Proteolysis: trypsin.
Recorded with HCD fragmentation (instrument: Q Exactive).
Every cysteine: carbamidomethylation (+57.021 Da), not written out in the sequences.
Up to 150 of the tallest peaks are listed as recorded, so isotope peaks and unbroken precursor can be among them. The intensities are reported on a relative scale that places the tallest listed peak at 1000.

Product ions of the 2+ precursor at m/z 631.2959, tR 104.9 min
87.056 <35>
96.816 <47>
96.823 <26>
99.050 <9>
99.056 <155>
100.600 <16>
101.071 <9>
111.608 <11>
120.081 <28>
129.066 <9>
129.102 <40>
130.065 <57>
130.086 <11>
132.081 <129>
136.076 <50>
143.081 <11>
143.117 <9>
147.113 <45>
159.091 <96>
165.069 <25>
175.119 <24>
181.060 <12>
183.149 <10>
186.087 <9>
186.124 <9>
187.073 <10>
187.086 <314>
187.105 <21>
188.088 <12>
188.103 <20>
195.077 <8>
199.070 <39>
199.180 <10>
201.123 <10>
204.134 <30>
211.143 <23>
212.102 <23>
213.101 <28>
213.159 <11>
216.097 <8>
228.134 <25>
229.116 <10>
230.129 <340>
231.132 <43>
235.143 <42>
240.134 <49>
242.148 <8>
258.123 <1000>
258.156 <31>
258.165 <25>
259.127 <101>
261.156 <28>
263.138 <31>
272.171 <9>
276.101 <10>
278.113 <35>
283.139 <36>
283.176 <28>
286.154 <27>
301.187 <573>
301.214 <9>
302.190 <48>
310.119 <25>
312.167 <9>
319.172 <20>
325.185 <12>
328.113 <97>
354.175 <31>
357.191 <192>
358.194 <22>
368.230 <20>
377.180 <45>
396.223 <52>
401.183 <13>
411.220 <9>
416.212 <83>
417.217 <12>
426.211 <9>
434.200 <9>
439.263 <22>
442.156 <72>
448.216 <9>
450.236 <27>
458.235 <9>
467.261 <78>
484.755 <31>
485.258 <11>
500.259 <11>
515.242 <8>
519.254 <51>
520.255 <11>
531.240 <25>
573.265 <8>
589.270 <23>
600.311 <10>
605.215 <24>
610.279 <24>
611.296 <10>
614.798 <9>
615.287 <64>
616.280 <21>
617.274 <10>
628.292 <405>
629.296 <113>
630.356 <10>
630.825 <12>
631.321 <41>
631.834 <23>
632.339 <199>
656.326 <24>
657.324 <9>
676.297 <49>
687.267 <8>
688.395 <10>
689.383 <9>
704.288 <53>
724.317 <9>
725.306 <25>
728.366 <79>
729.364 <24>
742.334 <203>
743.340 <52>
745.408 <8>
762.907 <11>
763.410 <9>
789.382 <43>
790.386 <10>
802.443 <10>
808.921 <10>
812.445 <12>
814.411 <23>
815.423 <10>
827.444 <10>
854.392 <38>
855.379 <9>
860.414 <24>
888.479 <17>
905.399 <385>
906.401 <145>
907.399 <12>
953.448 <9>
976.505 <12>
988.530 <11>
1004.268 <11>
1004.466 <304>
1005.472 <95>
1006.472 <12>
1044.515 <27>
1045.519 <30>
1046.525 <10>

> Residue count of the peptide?
Length: 11 residues.

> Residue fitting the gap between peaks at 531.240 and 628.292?
The spacing comes out at 97.052. That corresponds to proline (P), residue mass 97.053.

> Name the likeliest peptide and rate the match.
AWVYNPDDPGK (99%)

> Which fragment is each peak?
87.056 [immonium N] | 129.102 [y1-H2O] | 130.086 [y1-NH3] | 136.076 [immonium Y] | 147.113 [y1] | 159.091 [immonium W] | 186.124 [y2-H2O] | 187.105 [y2-NH3] | 204.134 [y2] | 212.102 [int. NP] | 230.129 [a2] | 231.132 [a2 isotope] | 235.143 [int. VY-CO] | 258.123 [b2] | 259.127 [b2 isotope] | 263.138 [int. VY] | 278.113 [int. YN] | 283.176 [y3-H2O] | 286.154 [int. WV] | 301.187 [y3] | 302.190 [y3 isotope] | 328.113 [int. PDD] | 357.191 [b3] | 358.194 [b3 isotope] | 377.180 [int. VYN] | 416.212 [y4] | 417.217 [y4 isotope] | 442.156 [int. NPDD] | 531.240 [y5] | 610.279 [y6-H2O] | 616.280 [b5-H2O] | 617.274 [b5-NH3] | 628.292 [y6] | 629.296 [y6 isotope] | 724.317 [y7-H2O] | 725.306 [y7-NH3] | 742.334 [y7] | 743.340 [y7 isotope] | 905.399 [y8] | 906.401 [y8 isotope] | 907.399 [y8 2nd isotope] | 1004.466 [y9] | 1005.472 [y9 isotope] | 1006.472 [y9 2nd isotope]